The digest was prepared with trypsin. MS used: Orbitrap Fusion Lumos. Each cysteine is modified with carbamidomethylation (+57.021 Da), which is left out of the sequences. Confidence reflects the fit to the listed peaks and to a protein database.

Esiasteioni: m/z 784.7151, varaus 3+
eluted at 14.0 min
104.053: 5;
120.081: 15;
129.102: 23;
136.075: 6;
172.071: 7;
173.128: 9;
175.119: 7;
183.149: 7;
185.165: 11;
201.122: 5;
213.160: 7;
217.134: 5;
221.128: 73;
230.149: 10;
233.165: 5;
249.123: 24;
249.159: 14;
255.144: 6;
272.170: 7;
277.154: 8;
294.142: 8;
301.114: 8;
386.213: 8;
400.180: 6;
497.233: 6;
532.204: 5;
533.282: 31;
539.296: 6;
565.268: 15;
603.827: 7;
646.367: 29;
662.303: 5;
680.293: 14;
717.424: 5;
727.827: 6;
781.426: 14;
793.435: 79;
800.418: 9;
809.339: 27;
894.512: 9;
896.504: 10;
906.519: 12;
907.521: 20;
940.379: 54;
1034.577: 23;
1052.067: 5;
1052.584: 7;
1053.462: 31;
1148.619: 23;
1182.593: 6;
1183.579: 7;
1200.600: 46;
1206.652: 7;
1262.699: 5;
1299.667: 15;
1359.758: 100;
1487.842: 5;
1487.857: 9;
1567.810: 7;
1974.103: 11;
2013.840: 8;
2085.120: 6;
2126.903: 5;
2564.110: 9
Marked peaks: y1 at 175.119; y4 at 565.268; y5 at 680.293; y6 at 809.339; y7 at 940.379; y8 at 1053.462; b11 at 1200.600; b12 at 1299.667; b5-H2O at 539.296; b8-H2O at 896.504; b11-H2O at 1182.593; b11-NH3 at 1183.579; INGD internal at 400.180; M immonium at 104.053; F immonium at 120.081
Putative IDs: {"ESAIRPFINGDVIMEDFNER": "fairly high"}
Chemical formula: C102H158N28O34S | Theoretical neutral mass: 2351.1216 Da | Bonds covered: 7 of 19 | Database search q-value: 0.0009 | Order not fixed by the main ion series: E1-D11, F17-E19